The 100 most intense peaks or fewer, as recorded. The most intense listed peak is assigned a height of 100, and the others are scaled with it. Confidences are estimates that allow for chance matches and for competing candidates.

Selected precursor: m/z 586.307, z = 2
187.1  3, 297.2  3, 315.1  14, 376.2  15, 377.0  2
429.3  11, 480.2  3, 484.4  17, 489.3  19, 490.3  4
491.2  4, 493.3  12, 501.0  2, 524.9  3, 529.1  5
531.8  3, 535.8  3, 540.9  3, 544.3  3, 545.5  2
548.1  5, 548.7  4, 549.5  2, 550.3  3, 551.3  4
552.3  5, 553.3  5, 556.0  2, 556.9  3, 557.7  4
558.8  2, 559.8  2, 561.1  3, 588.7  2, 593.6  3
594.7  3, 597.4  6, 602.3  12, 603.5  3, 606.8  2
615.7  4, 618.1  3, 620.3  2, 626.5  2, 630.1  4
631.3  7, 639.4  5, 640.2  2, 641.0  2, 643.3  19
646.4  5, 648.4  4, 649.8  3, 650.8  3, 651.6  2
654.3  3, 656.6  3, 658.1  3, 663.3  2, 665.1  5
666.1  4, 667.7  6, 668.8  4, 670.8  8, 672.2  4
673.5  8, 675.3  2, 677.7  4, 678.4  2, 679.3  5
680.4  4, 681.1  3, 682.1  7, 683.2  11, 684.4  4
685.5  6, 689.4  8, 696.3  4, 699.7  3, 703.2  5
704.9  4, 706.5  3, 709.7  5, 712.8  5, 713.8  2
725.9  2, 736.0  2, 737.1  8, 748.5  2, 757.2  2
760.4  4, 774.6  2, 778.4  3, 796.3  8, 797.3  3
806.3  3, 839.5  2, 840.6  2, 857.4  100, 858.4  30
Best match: DAQPSAIISNR [confident]
Mods: none
Molecular formula: C48H82N16O18
Monoisotopic mass: 1170.5993 Da
Share of listed intensity explained: 48%
Cleavages seen: 6 of 10
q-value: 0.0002
Precursor neutral mass: 1170.599 Da
Order not shown by the fragments: D1-A2, S5-A6, S9-R11
Fragment ions:
- 376.2: y(3)
- 489.3: y(4)
- 602.3: y(5)
- 760.4: y(7)
- 857.4: y(8)
- 429.3: y(8) 2+
- 493.3: y(9) 2+
- 187.1: b(2)
- 315.1: b(3)
- 683.2: b(7)
- 796.3: b(8)
- 484.4: y(9)-H2O 2+
- 297.2: b(3)-H2O
- 778.4: b(8)-H2O
- 377.0: y(3) M+1
- 490.3: y(4) M+1
- 603.5: y(5) M+1
- 684.4: b(7) M+1
- 797.3: b(8) M+1
- 858.4: y(8) M+1

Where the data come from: This one is from Schizosaccharomyces pombe OY26. Recorded for this sample: strain: oy26; material: whole cell lysate; extract: in-gel digest with AspN. Protein cleavage by Asp-N. Spectra were recorded on LTQ Orbitrap Elite using CID fragmentation. Fragment tolerance: 0.5 m/z.